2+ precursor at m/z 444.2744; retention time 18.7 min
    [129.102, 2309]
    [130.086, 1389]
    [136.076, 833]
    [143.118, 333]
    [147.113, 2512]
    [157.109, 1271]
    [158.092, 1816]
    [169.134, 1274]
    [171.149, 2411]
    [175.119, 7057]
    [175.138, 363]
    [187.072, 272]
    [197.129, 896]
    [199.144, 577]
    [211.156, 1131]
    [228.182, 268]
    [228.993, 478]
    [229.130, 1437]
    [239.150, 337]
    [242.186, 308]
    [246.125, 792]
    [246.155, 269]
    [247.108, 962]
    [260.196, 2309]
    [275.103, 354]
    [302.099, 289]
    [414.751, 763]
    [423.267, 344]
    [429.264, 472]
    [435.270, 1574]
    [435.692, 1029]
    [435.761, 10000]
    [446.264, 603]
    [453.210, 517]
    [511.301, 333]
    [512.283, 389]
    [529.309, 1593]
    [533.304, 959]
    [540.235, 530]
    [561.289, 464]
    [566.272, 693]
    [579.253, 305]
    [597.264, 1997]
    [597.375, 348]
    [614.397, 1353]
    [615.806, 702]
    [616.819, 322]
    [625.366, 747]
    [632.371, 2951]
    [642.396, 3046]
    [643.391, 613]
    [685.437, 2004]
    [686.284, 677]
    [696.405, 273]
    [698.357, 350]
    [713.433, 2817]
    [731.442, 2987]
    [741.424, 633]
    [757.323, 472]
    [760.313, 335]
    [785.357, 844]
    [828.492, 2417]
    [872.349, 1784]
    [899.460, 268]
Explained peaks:
* 435.761 = p-NH3 2+
* 175.119 = y1
* 642.396 = b6
* 731.442 = y7
* 632.371 = y6
* 713.433 = b7
* 171.149 = internal-VV-CO
* 685.437 = a7
* 158.092 = y1-NH3
* 529.309 = b5
* 435.270 = p-H2O 2+
* 229.130 = y2-NH3
* 614.397 = a6
* 157.109 = y1-H2O
* 533.304 = y5
* 625.366 = b6-NH3
* 199.144 = internal-VV
* 512.283 = b5-NH3
* 239.150 = b2-NH3
* 511.301 = b5-H2O
* 696.405 = b7-NH3
* 246.155 = y2
* 228.182 = a2
Sequence: RVVSSLAR - secure
PTMs: none | Formula: C37H70N14O11 | Calculated monoisotopic mass: 886.5348 Da | Intensity explained: 58% | Cleavages seen: 6 of 7 | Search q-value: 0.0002 | Order not fixed by the main ion series: none

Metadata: Sample conditions: organism: Metallosphaera javensis; material: whole cells; treatment: none (host monoculture). The protease used was trypsin. Tandem mass spectra were obtained on Orbitrap Exploris 480 by means of HCD fragmentation.